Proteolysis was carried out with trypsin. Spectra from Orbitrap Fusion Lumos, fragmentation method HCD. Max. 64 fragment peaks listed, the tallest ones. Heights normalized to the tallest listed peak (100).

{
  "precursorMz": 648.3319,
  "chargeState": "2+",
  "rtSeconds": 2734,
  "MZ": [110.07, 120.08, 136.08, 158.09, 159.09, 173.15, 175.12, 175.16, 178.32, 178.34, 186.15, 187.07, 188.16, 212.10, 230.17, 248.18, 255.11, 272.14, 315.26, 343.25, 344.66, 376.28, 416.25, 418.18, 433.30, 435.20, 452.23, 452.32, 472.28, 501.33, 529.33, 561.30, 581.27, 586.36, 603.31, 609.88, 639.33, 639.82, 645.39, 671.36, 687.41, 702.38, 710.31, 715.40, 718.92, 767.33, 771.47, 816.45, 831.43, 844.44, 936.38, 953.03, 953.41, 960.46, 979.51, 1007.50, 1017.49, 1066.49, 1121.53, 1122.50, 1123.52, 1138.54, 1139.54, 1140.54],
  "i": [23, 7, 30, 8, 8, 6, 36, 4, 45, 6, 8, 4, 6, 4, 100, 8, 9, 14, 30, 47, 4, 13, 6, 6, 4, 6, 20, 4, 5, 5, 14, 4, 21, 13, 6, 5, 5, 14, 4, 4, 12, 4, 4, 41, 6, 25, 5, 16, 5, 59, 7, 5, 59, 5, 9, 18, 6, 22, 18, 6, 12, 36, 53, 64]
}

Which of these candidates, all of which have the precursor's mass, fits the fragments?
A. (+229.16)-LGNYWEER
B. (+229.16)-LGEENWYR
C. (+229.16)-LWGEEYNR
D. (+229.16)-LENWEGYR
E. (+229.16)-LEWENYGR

The answer is C.

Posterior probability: 99%
Peak labels:
ion	m/z
imm. Y	136.08
y1-NH3	158.09
imm. W	159.09
y1	175.12
int(GE)	187.07
intact tag	230.17
y2-NH3	272.14
a1	315.26
b1	343.25
y3-NH3	435.20
y3	452.23
a2	501.33
b2	529.33
y4	581.27
b3	586.36
prec-H2O²⁺	639.33
prec-NH3²⁺	639.82
a4	687.41
y5	710.31
b4	715.40
y6	767.33
a5	816.45
b5	844.44
y7-NH3	936.38
y7	953.41
a6	979.51
b6	1007.50
Looks chimeric with: (+229.16)-GNAMVEEGHFAAEDVK(+229.16)AK(+229.16), 4+, precursor 648.35. Ions: y1 376.28, b3 472.28, b5 702.38, b7 960.46, b8 1017.49